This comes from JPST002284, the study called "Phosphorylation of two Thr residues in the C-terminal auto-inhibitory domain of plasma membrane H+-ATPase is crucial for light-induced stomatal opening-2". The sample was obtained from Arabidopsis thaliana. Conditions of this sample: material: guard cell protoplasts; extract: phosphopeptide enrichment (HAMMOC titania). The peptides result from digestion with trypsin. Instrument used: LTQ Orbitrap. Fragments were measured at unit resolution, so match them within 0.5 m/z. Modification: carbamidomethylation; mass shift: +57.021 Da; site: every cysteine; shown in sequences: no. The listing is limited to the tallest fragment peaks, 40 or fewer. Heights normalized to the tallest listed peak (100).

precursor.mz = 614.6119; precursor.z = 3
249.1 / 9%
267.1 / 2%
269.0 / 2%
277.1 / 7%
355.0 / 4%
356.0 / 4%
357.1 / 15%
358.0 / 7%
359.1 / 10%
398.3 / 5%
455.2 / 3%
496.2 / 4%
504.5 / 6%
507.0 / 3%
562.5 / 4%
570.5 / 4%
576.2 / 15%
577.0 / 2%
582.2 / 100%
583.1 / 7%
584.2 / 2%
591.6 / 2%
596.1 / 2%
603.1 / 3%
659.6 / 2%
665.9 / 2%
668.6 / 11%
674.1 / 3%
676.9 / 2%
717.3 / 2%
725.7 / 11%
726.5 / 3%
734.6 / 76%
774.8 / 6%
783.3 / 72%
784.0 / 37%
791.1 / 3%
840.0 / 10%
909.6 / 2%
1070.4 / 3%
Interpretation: YLDDNTIFHLNPS[Phospho]GR 0.99
PTMs: phosphorylation on S13
Chemical formula: C78H117N22O28P
Monoisotopic mass: 1840.8145 Da
Intensity explained: 71%
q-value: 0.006
From protein: S-adenosylmethionine synthase 3 (METK3, Q9SJL8)
Position in protein: 223-237
Organism: Arabidopsis thaliana
Observed mass: 1840.814 Da
Order not fixed by the main ion series: N5-I7, F8-N11, P12-R15
Assigned peaks:
249.1 / 9% "a2 or y4++"
267.1 / 2% "?"
269.0 / 2% "?"
277.1 / 7% "b2"
355.0 / 4% "?"
356.0 / 4% "?"
357.1 / 15% "?"
358.0 / 7% "?"
359.1 / 10% "?"
398.3 / 5% "y4-H3PO4"
455.2 / 3% "y8-H3PO4++"
496.2 / 4% "y4"
504.5 / 6% "y8++"
507.0 / 3% "b4"
562.5 / 4% "y10-H3PO4++"
570.5 / 4% "?"
576.2 / 15% "?"
577.0 / 2% "?"
582.2 / 100% "p-H3PO4+++"
583.1 / 7% "?"
584.2 / 2% "?"
591.6 / 2% "?"
596.1 / 2% "?"
603.1 / 3% "?"
659.6 / 2% "?"
665.9 / 2% "?"
668.6 / 11% "y11++"
674.1 / 3% "b11++"
676.9 / 2% "y12-H3PO4++"
717.3 / 2% "?"
725.7 / 11% "y12++"
726.5 / 3% "?"
734.6 / 76% "y13-H3PO4++"
774.8 / 6% "?"
783.3 / 72% "y13++"
784.0 / 37% "?"
791.1 / 3% "y14-H3PO4++"
840.0 / 10% "y14++"
909.6 / 2% "y8-H3PO4"
1070.4 / 3% "?"